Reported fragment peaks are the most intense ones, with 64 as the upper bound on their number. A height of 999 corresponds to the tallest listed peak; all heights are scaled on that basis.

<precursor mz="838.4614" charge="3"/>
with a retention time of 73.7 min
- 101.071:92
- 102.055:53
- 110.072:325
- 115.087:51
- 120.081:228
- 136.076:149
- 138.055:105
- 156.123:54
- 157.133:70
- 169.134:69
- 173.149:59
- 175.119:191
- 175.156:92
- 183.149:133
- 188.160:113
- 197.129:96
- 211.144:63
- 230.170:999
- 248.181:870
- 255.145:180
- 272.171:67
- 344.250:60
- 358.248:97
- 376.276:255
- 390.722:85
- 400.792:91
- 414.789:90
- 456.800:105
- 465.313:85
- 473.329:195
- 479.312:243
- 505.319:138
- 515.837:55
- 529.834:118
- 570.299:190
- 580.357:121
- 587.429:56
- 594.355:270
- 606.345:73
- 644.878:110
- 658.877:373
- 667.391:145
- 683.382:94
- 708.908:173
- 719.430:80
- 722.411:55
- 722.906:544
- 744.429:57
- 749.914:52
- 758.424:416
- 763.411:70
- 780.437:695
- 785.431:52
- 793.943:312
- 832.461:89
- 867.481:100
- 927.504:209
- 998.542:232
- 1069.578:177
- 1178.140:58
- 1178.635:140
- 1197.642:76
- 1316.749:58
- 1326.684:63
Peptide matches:
1) (tmt)-K(tmt)QLETEEQAAFPLGGPSPR [99%]
Modifications: a TMT 6/10/11-plex tag on the N-terminus and a TMT 6/10/11-plex tag on K1
Formula: C106[13C]8H183N27[15N]2O34
Calculated monoisotopic mass: 2512.3691 Da
Precursor error: -2.7 ppm
Bond coverage: 15 of 18
Taxon: Bos taurus
Neutral mass: 2512.362 Da
Residues the ladder does not order: G14-S17
Ions assigned:
- 101.071:92 <imm. Q>
- 102.055:53 <imm. E>
- 110.072:325 <?>
- 115.087:51 <?>
- 120.081:228 <imm. F>
- 136.076:149 <?>
- 138.055:105 <?>
- 156.123:54 <?>
- 157.133:70 <?>
- 169.134:69 <?>
- 173.149:59 <?>
- 175.119:191 <y1>
- 175.156:92 <?>
- 183.149:133 <internal-PL-28>
- 188.160:113 <?>
- 197.129:96 <?>
- 211.144:63 <internal-PL>
- 230.170:999 <tag ion>
- 248.181:870 <?>
- 255.145:180 <y2-17>
- 272.171:67 <y2>
- 344.250:60 <?>
- 358.248:97 <b2^2>
- 376.276:255 <?>
- 390.722:85 <y8^2>
- 400.792:91 <?>
- 414.789:90 <b3^2>
- 456.800:105 <?>
- 465.313:85 <?>
- 473.329:195 <?>
- 479.312:243 <b4^2>
- 505.319:138 <?>
- 515.837:55 <?>
- 529.834:118 <b5^2>
- 570.299:190 <y6>
- 580.357:121 <?>
- 587.429:56 <b1>
- 594.355:270 <b6^2>
- 606.345:73 <?>
- 644.878:110 <?>
- 658.877:373 <b7^2>
- 667.391:145 <?>
- 683.382:94 <y7>
- 708.908:173 <?>
- 719.430:80 <?>
- 722.411:55 <?>
- 722.906:544 <b8^2>
- 744.429:57 <?>
- 749.914:52 <b9-17^2>
- 758.424:416 <b9^2>
- 763.411:70 <y8-17>
- 780.437:695 <y8>
- 785.431:52 <b10-17^2>
- 793.943:312 <b10^2>
- 832.461:89 <prec-18^3>
- 867.481:100 <b11^2>
- 927.504:209 <y9>
- 998.542:232 <y10>
- 1069.578:177 <y11>
- 1178.140:58 <?>
- 1178.635:140 <?>
- 1197.642:76 <y12>
- 1316.749:58 <b7>
- 1326.684:63 <y13>

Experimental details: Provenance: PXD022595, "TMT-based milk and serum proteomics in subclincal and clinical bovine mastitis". The specimen is from Bos taurus. BCA protein assay; 35 µg protein reduced (DTT), alkylated (IAA), acetone-precipitated, trypsin-digested; TMT sixplex labelling with pooled internal standard; DDA LC-MS/MS on Q Exactive. Recorded for this sample: material: serum. Protease used: trypsin. Instrument: Q Exactive.